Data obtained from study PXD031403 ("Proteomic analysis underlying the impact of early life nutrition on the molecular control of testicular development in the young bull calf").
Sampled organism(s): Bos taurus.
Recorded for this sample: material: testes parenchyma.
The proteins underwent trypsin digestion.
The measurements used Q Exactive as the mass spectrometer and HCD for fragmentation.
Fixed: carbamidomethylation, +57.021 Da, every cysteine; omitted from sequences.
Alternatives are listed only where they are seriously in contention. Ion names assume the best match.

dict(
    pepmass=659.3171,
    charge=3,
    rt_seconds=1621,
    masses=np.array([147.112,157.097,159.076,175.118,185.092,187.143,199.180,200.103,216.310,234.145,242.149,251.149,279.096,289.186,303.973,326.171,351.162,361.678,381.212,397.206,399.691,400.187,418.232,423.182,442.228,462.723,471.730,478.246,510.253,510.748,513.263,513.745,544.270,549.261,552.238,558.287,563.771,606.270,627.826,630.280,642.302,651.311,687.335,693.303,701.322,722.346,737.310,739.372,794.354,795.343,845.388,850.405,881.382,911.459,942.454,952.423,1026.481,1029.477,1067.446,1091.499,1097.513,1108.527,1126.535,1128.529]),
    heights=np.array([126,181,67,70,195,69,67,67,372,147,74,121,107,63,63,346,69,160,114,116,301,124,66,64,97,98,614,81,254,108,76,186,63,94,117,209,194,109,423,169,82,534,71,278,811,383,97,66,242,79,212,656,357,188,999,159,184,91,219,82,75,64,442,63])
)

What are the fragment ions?
m/z 147.112: y1
m/z 558.287: y5
m/z 687.335: y6
m/z 845.388: y8
m/z 942.454: y9
m/z 471.730: y9(2+)
m/z 1029.477: y10
m/z 1126.535: y11
m/z 563.771: y11(2+)
m/z 251.149: b2
m/z 552.238: b5
m/z 651.311: b6
m/z 722.346: b7
m/z 361.678: b7(2+)
m/z 850.405: b8
m/z 462.723: y9-H2O(2+)
m/z 1108.527: y11-H2O
m/z 701.322: b14-NH3(2+)
m/z 157.097: internal-PS-CO
m/z 159.076: internal-GT
m/z 185.092: internal-PS
m/z 200.103: internal-AQ

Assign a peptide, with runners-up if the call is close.
IHGEDVAQPSPGTEGPQEK - 99%

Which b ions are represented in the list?
b2, b5, b6, b7 and b8.

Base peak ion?
The peak at m/z 942.454 belongs to y9, i.e. the last 9 residues (PGTEGPQEK), charge 1+.